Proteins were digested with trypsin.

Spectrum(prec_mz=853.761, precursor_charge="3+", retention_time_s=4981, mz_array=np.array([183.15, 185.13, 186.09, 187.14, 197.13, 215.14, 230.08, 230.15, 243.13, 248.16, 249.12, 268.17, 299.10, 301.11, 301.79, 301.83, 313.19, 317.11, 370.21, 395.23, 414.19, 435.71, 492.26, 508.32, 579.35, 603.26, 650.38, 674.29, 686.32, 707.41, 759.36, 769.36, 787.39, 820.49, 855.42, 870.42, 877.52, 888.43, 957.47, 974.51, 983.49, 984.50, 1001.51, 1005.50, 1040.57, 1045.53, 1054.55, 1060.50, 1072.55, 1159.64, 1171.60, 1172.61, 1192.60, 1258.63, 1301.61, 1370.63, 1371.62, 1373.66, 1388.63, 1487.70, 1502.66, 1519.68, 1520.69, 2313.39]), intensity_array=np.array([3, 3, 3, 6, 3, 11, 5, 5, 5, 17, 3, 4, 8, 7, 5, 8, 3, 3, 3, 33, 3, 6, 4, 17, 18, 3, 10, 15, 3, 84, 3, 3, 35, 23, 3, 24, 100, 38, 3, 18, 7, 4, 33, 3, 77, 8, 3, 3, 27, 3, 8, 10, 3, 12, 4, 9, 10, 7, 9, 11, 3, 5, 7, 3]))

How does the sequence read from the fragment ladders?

Precursor: m/z 853.761; charge: 3+; neutral mass: 2558.261 Da.

y series from the C-terminal end, starting value H2O + H+ (19.018):
y2 248.16: +229.14 = a gap (could be K + T, in either order)
y3 395.23: +147.07 = F
y4 508.32: +113.09 = L/I
y5 579.35: +71.03 = A
y6 650.38: +71.03 = A
y7 707.41: +57.03 = G
y8 820.49: +113.08 = L/I
y9 877.52: +57.03 = G
y10 1040.57: +163.05 = Y
y11 1171.60: +131.03 = M
y12 1258.63: +87.03 = S
y13 1373.66: +115.03 = D
y14 1487.70: +114.04 = N
MH+ minus the last y ion: 1071.57 = an unassigned stretch

b ions, from the N-terminus, starting at a proton (1.007):
b 603.26: +602.25 = an unassigned stretch
b 674.29: +71.03 = A
b 787.39: +113.10 = L/I
b 888.43: +101.04 = T
b 1001.51: +113.08 = L/I
b 1072.55: +71.04 = A
b 1301.61: +229.06 = a gap (could be D + N, in either order)
b 1388.63: +87.02 = S
b 1519.68: +131.05 = M

Result: <602.25>ALTLANDSMYGLGAALF<229.14>, incomplete where a mass is shown. L stands for leucine or isoleucine, which have the same mass.

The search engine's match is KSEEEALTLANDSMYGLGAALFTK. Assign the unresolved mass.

Gap 602.25 -> KSEEE (602.255)
Gap 229.14 -> TK (229.143)
Peptide mass: 2558.257 Da (calculated).

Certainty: 0.99
Marked peaks:
248.16 y2 +TK
395.23 y3 +F
508.32 y4 +L
579.35 y5 +A
650.38 y6 +A
707.41 y7 +G
820.49 y8 +L
877.52 y9 +G
1040.57 y10 +Y
1171.60 y11 +M
1258.63 y12 +S
1373.66 y13 +D
1487.70 y14 +N
603.26 b5
674.29 b6 +A
787.39 b7 +L
888.43 b8 +T
1001.51 b9 +L
1072.55 b10 +A
1301.61 b12 +ND
1388.63 b13 +S
1519.68 b14 +M
230.15 y2-H2O
769.36 b7-H2O
870.42 b8-H2O
435.71 b8-H2O++
983.49 b9-H2O
984.50 b9-NH3
492.26 b9-H2O++
1054.55 b10-H2O
1370.63 b13-H2O
1371.62 b13-NH3
686.32 b13-NH3++
1502.66 b14-NH3
185.13 internal AL
186.09 internal AN
187.14 internal LT-CO
197.13 internal LT-H2O
215.14 internal LT
230.08 internal ND
249.12 internal FT
299.10 internal NDS-H2O
301.11 internal AND
313.19 internal LGAA
317.11 internal NDS
1520.69 b14 13C